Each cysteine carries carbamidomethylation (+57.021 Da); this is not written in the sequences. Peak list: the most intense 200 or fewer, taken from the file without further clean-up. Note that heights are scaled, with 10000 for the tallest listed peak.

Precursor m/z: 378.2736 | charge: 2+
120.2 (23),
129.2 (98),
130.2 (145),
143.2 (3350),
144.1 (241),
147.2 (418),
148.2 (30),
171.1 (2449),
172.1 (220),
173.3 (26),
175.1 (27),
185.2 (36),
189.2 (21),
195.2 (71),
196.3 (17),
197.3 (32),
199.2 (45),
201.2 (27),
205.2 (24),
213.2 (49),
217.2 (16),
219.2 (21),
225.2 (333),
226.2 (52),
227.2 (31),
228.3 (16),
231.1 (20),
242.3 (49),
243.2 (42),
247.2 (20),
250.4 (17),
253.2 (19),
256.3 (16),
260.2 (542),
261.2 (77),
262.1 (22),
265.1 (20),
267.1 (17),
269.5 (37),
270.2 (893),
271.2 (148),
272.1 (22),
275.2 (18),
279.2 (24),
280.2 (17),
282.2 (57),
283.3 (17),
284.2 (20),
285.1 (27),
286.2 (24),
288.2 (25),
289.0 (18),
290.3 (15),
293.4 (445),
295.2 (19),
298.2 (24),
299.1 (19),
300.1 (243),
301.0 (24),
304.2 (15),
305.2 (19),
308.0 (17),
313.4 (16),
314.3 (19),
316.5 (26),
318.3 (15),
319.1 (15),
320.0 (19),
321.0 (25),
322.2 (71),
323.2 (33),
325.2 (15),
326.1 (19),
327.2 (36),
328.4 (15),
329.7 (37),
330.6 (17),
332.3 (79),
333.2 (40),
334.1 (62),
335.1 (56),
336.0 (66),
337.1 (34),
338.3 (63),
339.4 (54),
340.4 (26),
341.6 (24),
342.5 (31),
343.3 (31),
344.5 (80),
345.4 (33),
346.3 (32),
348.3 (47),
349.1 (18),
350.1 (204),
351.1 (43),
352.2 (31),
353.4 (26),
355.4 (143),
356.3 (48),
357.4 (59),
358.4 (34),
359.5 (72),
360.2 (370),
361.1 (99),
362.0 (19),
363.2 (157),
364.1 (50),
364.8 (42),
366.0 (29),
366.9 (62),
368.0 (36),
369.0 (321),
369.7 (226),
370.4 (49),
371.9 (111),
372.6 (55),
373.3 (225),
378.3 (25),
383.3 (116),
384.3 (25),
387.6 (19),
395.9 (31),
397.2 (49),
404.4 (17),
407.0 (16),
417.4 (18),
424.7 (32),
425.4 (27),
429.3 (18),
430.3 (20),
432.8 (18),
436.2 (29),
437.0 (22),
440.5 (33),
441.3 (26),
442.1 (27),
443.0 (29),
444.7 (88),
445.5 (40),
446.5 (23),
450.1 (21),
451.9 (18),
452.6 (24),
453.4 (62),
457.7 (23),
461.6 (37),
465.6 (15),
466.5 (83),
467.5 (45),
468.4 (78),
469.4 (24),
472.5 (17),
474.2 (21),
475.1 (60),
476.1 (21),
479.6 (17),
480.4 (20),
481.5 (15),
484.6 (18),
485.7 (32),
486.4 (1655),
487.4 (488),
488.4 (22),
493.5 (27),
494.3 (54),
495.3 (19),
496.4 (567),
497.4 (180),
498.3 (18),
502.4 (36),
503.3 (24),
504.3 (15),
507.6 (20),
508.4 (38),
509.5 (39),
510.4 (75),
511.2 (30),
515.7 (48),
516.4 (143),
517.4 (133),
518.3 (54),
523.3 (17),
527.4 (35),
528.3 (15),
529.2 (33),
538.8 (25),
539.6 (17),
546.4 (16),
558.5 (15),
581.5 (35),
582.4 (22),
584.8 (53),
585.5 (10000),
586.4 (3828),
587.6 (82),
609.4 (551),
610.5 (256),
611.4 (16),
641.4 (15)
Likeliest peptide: LGVLLLK (prob. 55%); else GIVLLIK (prob. 20%)
More than one sequence is compatible with the scan.
Marked peaks, taking the likeliest candidate:
143.2: a2
147.2: y1
171.1: b2
260.2: y2
270.2: b3
293.4: y5++
373.3: y3
486.4: y4
487.4: y4 isotope
496.4: b5
497.4: b5 isotope
585.5: y5
586.4: y5 isotope
609.4: b6
610.5: b6 isotope

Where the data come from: The sample: run type: standard; material: synthetic tryptic peptide pool. Note that the data were acquired on Orbitrap Fusion ETD with CID fragmentation. Fragment m/z values are accurate only to about 0.5. Origin: chemical peptide synthesis.